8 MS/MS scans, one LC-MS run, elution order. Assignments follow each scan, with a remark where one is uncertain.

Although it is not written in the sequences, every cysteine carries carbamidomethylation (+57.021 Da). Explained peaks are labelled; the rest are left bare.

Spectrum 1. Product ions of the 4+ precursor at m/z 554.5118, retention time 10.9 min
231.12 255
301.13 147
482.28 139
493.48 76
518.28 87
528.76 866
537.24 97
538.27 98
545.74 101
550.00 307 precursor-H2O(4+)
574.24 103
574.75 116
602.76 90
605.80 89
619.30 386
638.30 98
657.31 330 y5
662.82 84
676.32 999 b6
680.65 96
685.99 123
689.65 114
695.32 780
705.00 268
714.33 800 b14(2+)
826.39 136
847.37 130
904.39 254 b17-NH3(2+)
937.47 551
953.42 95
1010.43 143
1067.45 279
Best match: LASPCFTSHGRVGGMHETDR
Est. probability: 60%

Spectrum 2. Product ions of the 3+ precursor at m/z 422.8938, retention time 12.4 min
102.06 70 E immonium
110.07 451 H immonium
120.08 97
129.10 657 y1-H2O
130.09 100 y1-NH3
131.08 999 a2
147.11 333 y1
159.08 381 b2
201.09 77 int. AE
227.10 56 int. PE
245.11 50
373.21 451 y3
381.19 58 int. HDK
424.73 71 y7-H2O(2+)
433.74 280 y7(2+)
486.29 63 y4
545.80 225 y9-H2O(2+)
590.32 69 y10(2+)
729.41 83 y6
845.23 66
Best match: SAELHDKLPEK
Est. probability: 99%
Elemental formula: C55H91N15O19
Species: Caulobacter vibrioides
Residues the ladder does not order: E3-L4, D6-K7, P9-E10

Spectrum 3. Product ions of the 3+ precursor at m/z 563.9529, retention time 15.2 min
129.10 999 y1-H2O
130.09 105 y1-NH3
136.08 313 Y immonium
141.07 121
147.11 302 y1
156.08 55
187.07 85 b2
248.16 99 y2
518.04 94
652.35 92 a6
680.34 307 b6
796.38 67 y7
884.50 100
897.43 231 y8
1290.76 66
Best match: ADVKEHLTAENAYTK
Est. probability: 90%
Elemental formula: C73H116N20O26
Species: Caulobacter vibrioides
Residues the ladder does not order: A1-D2, V3-H6, A9-Y13

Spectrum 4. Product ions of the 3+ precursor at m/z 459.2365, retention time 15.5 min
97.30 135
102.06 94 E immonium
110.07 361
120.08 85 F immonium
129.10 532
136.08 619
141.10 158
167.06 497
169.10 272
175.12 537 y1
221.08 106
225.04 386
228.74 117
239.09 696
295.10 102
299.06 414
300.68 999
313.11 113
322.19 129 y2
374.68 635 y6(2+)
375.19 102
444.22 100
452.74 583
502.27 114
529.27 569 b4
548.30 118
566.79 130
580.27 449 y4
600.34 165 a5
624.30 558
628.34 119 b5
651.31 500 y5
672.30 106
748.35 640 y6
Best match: RKDEVPAEEFR
Est. probability: 95%
Elemental formula: C59H94N18O20
Species: Caulobacter vibrioides
Residues the ladder does not order: R1-E4

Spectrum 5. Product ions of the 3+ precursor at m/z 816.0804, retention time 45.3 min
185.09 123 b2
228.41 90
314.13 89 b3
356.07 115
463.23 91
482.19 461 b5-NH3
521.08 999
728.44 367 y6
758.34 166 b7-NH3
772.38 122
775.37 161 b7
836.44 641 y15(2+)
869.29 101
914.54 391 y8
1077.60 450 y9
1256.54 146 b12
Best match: SPEANYLPGPDDIYVSPSQIRK
Est. probability: 90%
Elemental formula: C109H168N28O36
Species: Caulobacter vibrioides
Residues the ladder does not order: S1-P2, A4-L7, P8-D12, V15-S16, P17-K22

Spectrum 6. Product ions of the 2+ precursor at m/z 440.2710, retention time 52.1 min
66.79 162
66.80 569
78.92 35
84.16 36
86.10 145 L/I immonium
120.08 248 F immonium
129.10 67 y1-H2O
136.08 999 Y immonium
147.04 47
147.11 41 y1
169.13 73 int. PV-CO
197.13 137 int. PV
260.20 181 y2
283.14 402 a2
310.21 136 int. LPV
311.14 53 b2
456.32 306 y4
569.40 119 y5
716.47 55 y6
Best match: YFLPVLK
Est. probability: 99%
Elemental formula: C46H70N8O9
Species: Caulobacter vibrioides
Residues the ladder does not order: P4-V5

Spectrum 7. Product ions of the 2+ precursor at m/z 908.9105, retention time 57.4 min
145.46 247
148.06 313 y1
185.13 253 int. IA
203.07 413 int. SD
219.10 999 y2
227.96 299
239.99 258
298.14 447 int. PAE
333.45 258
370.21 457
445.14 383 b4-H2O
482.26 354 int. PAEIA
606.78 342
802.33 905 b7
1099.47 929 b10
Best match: EDAM[+15.9949]EPLPAEIALSDAE
Est. probability: 90%
Elemental formula: C76H121N17O32S
Species: Caulobacter vibrioides
Residues the ladder does not order: E1-L7, P8-E10, I11-D15

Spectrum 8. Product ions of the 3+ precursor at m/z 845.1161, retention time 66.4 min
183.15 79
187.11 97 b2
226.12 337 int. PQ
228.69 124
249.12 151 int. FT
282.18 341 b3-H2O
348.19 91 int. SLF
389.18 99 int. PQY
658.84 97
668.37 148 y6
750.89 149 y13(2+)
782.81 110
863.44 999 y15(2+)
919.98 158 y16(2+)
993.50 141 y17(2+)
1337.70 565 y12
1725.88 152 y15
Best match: VSLFTFLPQYPTDKVEPEVAPR
Est. probability: 90%
Elemental formula: C119H181N27O34
Species: Caulobacter vibrioides
Residues the ladder does not order: V1-S2, L3-T5, P8-Q9, P11-E16, P17-R22

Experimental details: The biological source of the sample is Caulobacter vibrioides. Experimental condition: strain: NA1000 derivative; material: cells; extract: anti-FLAG co-immunoprecipitation after formaldehyde crosslinking. Proteins were cut into peptides with trypsin. Which instrument and fragmentation? Q Exactive Plus and HCD.